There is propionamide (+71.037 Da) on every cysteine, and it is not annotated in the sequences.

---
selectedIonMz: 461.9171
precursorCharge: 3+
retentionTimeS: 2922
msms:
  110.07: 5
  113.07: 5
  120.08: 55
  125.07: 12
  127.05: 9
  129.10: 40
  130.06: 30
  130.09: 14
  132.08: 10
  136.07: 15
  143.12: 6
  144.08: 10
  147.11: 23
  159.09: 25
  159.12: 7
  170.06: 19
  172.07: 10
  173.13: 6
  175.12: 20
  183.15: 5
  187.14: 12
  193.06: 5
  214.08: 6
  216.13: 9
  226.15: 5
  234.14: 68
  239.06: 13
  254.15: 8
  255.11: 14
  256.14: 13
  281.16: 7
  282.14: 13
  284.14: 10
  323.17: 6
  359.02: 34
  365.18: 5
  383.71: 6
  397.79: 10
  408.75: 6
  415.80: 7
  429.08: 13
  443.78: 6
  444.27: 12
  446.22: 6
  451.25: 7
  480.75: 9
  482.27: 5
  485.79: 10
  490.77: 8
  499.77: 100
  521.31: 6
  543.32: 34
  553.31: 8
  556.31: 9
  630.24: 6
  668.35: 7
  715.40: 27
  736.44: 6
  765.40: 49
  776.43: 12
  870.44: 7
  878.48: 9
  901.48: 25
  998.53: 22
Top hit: NGTLPWLRPDSK
Match confidence: 99%
Molecular formula: C62H98N18O18; Monoisotopic mass: 1382.7306 Da; Precursor error: -0.8 ppm; Explained intensity: 50%; Bonds covered: 8 of 11; Source protein: S-adenosylmethionine synthase isoform type-2 (MAT2A, P31153); Protein's organism: Homo sapiens; Precursor neutral mass: 1382.729 Da; Residues whose order the peaks leave open: N1-G2, L7-R8, P9-D10
Annotation:
y1-H2O: 129.10
y1-NH3: 130.09
a2: 144.08
y1: 147.11
Imm-W: 159.09
b2: 172.07
y2-H2O: 216.13
y2: 234.14
b3-H2O: 255.11
int. PW-CO: 256.14
int. PW: 284.14
y4: 446.22
y7 2+: 451.25
int. LRPD: 482.27
y8-H2O 2+: 490.77
y8 2+: 499.77
y9 2+: 556.31
y6: 715.40
int. PWLRPD: 765.40
y7: 901.48
y8: 998.53

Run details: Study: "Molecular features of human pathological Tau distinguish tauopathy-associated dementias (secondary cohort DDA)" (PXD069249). The biological material was derived from Homo sapiens. Sample conditions: material: brain tissue, Brodmann area 39; extract: sarkosyl-insoluble fraction; clinical group: Pick's disease. Digestion of the proteins employed trypsin. Mass spectrometer: Q Exactive HF. Fragmentation method: HCD.